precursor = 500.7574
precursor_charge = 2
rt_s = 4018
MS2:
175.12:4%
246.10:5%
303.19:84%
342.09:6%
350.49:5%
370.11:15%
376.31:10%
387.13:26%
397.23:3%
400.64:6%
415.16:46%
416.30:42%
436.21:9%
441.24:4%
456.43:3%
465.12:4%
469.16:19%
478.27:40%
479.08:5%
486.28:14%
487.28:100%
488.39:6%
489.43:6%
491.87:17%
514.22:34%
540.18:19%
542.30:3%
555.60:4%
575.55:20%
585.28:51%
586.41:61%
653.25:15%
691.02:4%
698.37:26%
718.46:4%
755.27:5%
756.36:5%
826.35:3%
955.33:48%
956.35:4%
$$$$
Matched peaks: y1 (175.12); y2 (246.10); y3 (303.19); y4 (416.30); y5 (487.28); y6 (586.41); b2 (415.16); b3 (514.22); b4 (585.28); b5 (698.37); b6 (755.27); b7 (826.35); b2-H2O (397.23); a2 (387.13); a3 (486.28); prec-H2O(2+) (491.87); y5 M+1 (488.39)
First choice: C(+125.05)WVALGAR
Confidence in the match: almost certain
Modified residues: N-ethylmaleimide on C1
Elemental formula: C45H69N13O11S
Calculated mass: 999.4960 Da
Error: +4.2 ppm
Backbone bonds with an ion: 6 of 7
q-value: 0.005

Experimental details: The biological source of the sample is Mus musculus. The enzyme used for digestion was trypsin. Setup: LTQ Orbitrap Velos, CID. Low-resolution MS/MS; allow 0.5 m/z on fragment masses.